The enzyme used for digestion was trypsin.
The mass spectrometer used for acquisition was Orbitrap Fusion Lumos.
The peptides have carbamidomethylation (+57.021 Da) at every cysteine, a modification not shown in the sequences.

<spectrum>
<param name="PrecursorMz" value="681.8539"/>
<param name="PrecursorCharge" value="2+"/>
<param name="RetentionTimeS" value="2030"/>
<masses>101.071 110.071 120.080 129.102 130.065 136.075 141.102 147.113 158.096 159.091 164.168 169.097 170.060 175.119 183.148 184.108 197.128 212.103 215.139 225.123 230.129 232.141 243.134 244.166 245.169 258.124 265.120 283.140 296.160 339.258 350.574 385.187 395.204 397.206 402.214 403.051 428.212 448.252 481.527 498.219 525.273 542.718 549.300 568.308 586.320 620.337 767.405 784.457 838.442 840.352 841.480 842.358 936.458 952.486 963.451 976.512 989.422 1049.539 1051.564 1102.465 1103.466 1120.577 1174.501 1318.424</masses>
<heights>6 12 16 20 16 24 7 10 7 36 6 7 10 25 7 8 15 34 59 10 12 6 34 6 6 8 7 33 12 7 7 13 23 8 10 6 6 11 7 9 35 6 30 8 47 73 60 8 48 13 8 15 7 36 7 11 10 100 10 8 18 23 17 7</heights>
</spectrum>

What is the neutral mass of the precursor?
Evaluating 2 × (m/z − 1.00728) gives 1361.693 Da.

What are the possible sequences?
EIAPNAFATSSVR
Estimated confidence: 99%

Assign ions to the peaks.
120.080 → Imm-F
141.102 → int. AP-CO
169.097 → int. AP
175.119 → y1+
184.108 → int. PN-CO
212.103 → int. PN
215.139 → a2+
225.123 → b2-H2O+
243.134 → b2+
283.140 → int. APN
296.160 → b3-H2O+
448.252 → y4+
525.273 → b5+
549.300 → y5+
620.337 → y6+
767.405 → y7+
838.442 → y8+
952.486 → y9+
1049.539 → y10+
1120.577 → y11+

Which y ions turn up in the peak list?
y1, y4, y5, y6, y7, y8, y9, y10 and y11.

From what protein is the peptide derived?
Choline-binding protein (CTM46_02040, A0A2D3LI93), residues 46 to 58 (shared; other genes: 12).

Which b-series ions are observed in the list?
b2 and b5.

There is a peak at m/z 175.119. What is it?
The m/z 175.119 peak is y1+, meaning the last residue (R), charge 1+.